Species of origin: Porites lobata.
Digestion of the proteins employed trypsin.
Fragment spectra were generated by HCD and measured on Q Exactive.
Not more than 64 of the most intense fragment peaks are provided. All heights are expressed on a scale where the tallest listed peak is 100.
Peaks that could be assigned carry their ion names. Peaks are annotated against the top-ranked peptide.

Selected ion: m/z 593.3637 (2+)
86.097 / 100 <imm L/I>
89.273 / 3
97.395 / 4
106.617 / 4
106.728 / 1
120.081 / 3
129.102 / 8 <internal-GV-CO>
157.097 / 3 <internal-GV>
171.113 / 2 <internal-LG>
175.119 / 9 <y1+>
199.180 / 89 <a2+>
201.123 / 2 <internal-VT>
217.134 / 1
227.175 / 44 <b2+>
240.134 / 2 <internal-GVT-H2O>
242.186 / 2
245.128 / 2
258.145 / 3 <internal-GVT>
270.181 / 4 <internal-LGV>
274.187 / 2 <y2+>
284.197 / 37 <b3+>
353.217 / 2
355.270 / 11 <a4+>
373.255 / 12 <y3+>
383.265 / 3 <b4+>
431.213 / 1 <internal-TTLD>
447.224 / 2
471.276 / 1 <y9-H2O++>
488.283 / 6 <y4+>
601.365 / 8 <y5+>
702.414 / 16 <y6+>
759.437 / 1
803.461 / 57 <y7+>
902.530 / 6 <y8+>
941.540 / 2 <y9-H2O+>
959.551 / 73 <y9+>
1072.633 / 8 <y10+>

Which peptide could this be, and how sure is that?
ILGVTTLDVVR [99%]

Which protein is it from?
Malate dehydrogenase (PLOB_00047533, A0ABN8PVY9), residues 168 to 178.

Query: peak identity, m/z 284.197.
The signal at m/z 284.197 is annotated b3+: the first 3 residues (ILG), charge 1+.

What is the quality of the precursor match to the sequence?
From the calculated m/z, 593.3637, an error of 0.0 ppm follows.

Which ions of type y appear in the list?
y1, y2, y3, y4, y5, y6, y7, y8, y9 and y10.